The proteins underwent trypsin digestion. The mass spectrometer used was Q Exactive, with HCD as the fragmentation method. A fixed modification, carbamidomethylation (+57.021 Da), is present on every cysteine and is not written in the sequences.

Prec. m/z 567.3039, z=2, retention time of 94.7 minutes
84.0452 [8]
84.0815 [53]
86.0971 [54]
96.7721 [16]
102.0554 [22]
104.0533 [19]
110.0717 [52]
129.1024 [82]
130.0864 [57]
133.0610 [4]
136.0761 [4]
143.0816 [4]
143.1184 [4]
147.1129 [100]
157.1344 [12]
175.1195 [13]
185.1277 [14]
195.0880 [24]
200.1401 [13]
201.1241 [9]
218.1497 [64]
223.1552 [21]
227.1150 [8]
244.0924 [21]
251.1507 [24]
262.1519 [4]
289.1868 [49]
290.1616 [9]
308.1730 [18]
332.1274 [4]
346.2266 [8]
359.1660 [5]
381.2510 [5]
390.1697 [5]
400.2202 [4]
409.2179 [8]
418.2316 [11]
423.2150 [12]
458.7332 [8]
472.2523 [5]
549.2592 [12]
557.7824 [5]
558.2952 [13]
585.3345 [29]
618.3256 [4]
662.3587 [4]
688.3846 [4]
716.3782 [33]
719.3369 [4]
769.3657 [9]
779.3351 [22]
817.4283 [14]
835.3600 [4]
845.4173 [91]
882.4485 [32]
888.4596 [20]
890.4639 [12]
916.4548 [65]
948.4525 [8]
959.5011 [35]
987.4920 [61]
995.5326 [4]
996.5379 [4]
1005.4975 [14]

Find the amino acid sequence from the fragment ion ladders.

The precursor at m/z 567.3039, charge 2+, has a neutral mass of 1132.593 Da.

Stepping through the y ions from the C-terminus, beginning from water plus a proton (19.018):
y1 147.1129: +128.0951 = K
y2 218.1497: +71.0368 = A
y3 289.1868: +71.0371 = A
y4 418.2316: +129.0448 = E
y6 662.3587: +244.1271 = a gap that may be F + P, or L/I + M (this step gives no order)
y8 890.4639: +228.1052 = a gap that may be D + L/I, or E + V, or M + P, or N + N (this step gives no order)
Difference between MH+ and the last y ion: 243.14 = a gap that may be D + K, or R + S (this step gives no order)

With a proton (1.007) as the starting point, the b ladder from the N-terminus reads:
b ion 359.1660: +358.1587 = an unread stretch
b ion 472.2523: +113.0863 = L/I
b ion 585.3345: +113.0822 = L/I
b ion 716.3782: +131.0437 = M
b ion 845.4173: +129.0391 = E
b ion 916.4548: +71.0375 = A
b ion 987.4920: +71.0372 = A
Spacing between the final b ion and MH+ minus water: 128.10 = K

From b 359.1660, y 890.4639 and the neutral mass: 115.02 = D

What the steps support is [243.14]DLLMEAAK; they leave the rest open. Leu and Ile weigh the same, so both are written L.

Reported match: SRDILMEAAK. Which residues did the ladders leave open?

The gap of 243.14 is SR, calculated 243.133.
Total: 1132.591 Da calculated, 1132.593 Da from the precursor.

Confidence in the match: near certain
Fragment assignments: imm(E-H2O) (84.0452), imm(K-NH3) (84.0815), imm(L/I) (86.0971), imm(E) (102.0554), imm(M) (104.0533), y1-H2O (129.1024), y1-NH3 (130.0864), AA internal (143.0816), y1 (147.1129), y2-H2O (200.1401), y2-NH3 (201.1241), y2 (218.1497), b2-NH3 (227.1150), y3 (289.1868), MEA internal (332.1274), b3 (359.1660), y4-H2O (400.2202), y4 (418.2316), b7^2+ (423.2150), b8^2+ (458.7332), b4 (472.2523), precursor-H2O^2+ (558.2952), b5 (585.3345), y6 (662.3587), a6 (688.3846), b6 (716.3782), a7 (817.4283), b7 (845.4173), a8 (888.4596), y8 (890.4639), b8 (916.4548), a9 (959.5011), b9 (987.4920)